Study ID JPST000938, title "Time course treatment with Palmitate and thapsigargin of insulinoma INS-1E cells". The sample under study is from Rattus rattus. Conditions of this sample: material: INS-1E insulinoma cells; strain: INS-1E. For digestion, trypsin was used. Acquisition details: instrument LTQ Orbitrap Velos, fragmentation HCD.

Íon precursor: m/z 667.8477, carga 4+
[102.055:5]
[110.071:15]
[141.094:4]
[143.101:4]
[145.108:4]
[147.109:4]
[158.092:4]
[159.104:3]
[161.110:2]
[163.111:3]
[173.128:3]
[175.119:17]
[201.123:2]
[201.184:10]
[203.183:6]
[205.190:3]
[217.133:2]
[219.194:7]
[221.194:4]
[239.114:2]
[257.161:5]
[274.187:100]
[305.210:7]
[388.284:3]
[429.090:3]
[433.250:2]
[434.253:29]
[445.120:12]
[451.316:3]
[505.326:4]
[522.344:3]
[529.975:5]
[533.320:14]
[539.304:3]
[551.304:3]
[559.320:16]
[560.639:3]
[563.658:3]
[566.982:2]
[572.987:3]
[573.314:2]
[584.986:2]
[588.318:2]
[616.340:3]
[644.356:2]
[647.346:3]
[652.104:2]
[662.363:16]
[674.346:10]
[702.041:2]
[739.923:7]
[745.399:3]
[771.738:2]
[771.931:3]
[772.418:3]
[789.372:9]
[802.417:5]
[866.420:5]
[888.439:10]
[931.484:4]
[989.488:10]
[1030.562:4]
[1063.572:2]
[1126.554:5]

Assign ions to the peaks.
102.055 immonium E | 110.071 immonium H | 158.092 y1-NH3 | 173.128 int TV-CO | 175.119 y1 | 201.123 int TV | 239.114 int HT | 257.161 y2-NH3 | 274.187 y2 | 305.210 whole tag | 434.253 b1 | 505.326 a2 | 533.320 b2 | 559.320 y5 | 560.639 b9³⁺ | 644.356 b3-H2O | 662.363 b3 | 674.346 y6 | 745.399 b4-CH4SO | 771.931 b8²⁺ | 789.372 y7 | 802.417 b5-CH4SO | 866.420 b5 | 888.439 y8 | 989.488 y9 | 1126.554 y10

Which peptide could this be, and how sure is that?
{"(itraq8)-EVEM(ox)GPFK(itraq8)HTVDDGLDVR": "99%"}

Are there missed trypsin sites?
1, namely after K8.

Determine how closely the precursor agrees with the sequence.
A theoretical m/z of 667.8520 puts the error at -6.4 ppm.

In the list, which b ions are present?
b1, b2, b3, b5, b8 and b9.